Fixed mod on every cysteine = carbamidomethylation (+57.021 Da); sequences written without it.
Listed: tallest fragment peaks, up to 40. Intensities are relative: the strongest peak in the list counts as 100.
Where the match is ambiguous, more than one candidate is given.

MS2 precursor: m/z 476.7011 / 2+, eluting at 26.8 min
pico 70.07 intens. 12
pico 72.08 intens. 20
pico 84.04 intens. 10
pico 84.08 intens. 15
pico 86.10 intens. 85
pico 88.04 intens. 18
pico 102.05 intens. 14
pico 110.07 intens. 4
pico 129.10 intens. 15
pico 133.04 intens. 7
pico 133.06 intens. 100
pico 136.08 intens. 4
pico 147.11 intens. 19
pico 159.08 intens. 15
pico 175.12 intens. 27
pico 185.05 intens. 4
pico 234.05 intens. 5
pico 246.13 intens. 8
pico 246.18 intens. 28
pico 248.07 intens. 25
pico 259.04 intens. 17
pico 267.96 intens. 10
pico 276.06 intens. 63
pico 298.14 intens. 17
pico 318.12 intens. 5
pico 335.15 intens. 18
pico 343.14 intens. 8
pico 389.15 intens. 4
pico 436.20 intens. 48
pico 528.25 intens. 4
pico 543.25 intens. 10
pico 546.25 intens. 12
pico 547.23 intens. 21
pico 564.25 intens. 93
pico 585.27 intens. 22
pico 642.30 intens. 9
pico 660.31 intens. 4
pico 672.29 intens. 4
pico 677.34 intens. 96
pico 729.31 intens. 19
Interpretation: DCLQTCR (99%)
Chemical formula: C35H61N13O14S2
Theoretical neutral mass: 951.3902 Da
Cleavages seen: 5 of 6
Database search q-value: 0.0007
Assignments:
mz,ion
175.12,y1
335.15,y2
436.20,y3
564.25,y4
677.34,y5
276.06,b2
389.15,b3
318.12,y2-NH3
546.25,y4-H2O
547.23,y4-NH3
660.31,y5-NH3
88.04,a1
248.07,a2
84.04,Imm-Q-NH3
86.10,Imm-L/I
133.04,Imm-C(cam)

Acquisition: The proteins had been digested by trypsin. For these measurements the instrument was Q Exactive Plus.